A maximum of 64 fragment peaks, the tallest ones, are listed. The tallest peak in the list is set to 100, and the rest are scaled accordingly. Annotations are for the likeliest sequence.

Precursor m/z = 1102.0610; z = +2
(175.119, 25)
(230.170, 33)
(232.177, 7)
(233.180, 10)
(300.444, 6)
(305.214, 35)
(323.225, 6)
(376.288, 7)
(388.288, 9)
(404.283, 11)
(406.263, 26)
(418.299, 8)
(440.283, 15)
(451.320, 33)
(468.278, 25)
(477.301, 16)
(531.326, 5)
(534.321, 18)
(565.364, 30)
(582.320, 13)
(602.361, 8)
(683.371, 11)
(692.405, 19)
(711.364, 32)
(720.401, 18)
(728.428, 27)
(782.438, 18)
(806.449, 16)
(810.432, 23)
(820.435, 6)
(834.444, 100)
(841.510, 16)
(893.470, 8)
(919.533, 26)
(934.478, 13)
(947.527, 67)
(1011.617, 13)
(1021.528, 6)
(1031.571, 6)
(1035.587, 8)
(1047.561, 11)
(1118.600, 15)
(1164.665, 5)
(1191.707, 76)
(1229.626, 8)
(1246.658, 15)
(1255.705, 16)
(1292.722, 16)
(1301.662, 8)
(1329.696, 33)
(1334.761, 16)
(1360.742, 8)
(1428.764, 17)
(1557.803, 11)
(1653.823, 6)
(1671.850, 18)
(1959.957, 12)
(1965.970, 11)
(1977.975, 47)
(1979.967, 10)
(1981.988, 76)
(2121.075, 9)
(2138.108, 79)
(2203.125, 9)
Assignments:
175.119 y1 +R
531.326 y5
602.361 y6 +A
820.435 y8 +MS
934.478 y9 +N
1047.561 y10 +L
1118.600 y11 +A
1246.658 y12 +Q
468.278 b1 +(+304.21)-Y
582.320 b2 +N
711.364 b3 +E
810.432 b4 +V
1229.626 y12-NH3
1329.696 y13-CH4SO
1428.764 y14-CH4SO
1557.803 y15-CH4SO
1671.850 y16-CH4SO
893.470 b5-CH4SO
1021.528 b6-CH4SO
440.283 a1
683.371 a3
782.438 a4
2203.125 parent
305.214 whole tag
Possible identities:
1. (+304.21)-YNEVM(+15.99)QALNMSAALTAR, probability 99%
Modifications: a TMTpro tag on the N-terminus and oxidation on M5 | Monoisotopic mass: 2202.1098 Da | Mass error: -1.1 ppm | Intensity explained: 29% | Cleavages seen: 12 of 16 | Protein: Ryanodine receptor 2 (RYR2, Q92736) | Organism: Homo sapiens | Precursor neutral mass: 2202.107 Da | Order taken from the database: M10-S11, A13-A16

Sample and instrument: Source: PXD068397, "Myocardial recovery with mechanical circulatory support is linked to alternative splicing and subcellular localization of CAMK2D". The sample analysed here came from Homo sapiens. Proteins were cut into peptides with trypsin. Which instrument? Q Exactive HF-X. Fragment m/z values are singly charged equivalents where a charge could be assigned, and as recorded otherwise.